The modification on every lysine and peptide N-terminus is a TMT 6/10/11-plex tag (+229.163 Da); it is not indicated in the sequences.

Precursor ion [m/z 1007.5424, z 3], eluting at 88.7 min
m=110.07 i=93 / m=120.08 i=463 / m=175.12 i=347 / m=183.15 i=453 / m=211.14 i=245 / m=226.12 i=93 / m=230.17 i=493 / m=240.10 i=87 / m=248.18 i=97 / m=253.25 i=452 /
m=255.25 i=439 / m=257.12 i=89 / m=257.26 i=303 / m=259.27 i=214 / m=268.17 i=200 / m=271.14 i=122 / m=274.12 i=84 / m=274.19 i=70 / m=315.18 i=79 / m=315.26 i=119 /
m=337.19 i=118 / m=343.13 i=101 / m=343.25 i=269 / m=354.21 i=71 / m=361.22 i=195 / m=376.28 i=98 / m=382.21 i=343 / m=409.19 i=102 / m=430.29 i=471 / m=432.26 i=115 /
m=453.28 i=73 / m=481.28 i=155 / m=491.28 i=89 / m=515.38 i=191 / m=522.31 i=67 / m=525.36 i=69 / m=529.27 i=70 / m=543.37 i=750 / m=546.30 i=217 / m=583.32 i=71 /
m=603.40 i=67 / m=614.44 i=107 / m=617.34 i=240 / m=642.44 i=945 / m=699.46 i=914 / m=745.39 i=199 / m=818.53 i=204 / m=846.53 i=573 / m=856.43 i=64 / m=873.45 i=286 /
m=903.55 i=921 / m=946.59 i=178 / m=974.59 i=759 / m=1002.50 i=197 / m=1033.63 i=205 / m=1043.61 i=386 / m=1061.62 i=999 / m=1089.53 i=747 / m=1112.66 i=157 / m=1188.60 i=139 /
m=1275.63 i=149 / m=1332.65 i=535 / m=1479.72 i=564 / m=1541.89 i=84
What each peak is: 175.12 y1; 274.19 y2; 361.22 y3; 432.26 y4; 546.30 y5; 617.34 y6; 745.39 y7; 873.45 y8; 1002.50 y9; 1089.53 y10; 1188.60 y11; 1275.63 y12; 1332.65 y13; 1479.72 y14; 343.25 b1; 430.29 b2; 543.37 b3; 642.44 b4; 699.46 b5; 846.53 b6; 903.55 b7; 974.59 b8; 1061.62 b9; 1541.89 b14; 529.27 y5-NH3; 856.43 y8-NH3; 525.36 b3-H2O; 1043.61 b9-H2O; 315.26 a1; 515.38 a3; 614.44 a4; 818.53 a6; 946.59 a8; 1033.63 a9; 183.15 int PL-CO; 211.14 int PL; 257.12 int QQ; 268.17 int PLG; 271.14 int GNV; 382.21 int PLGN; 481.28 int PLGNV; 120.08 imm. F; 230.17 intact tag
Candidates, best first: {"LSLVGFGASPLGNVFGSVSEQQANASVR": "99%"}
Monoisotopic mass: 3019.5930 Da; Precursor mass error: +4.1 ppm; Share of listed intensity explained: 83%; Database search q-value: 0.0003; Protein: NADP-dependent oxidoreductase domain-containing protein (KIW84_072694, A0A9D4ZWC9); Residues: 16-43; Taxon: Pisum sativum; Residues whose order the peaks leave open: P10-V14

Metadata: Derived from Lathyrus oleraceus subsp. oleraceus. Conditions of this sample: material: seed protein isolate. Proteolysis: trypsin. Acquisition was done on Q Exactive.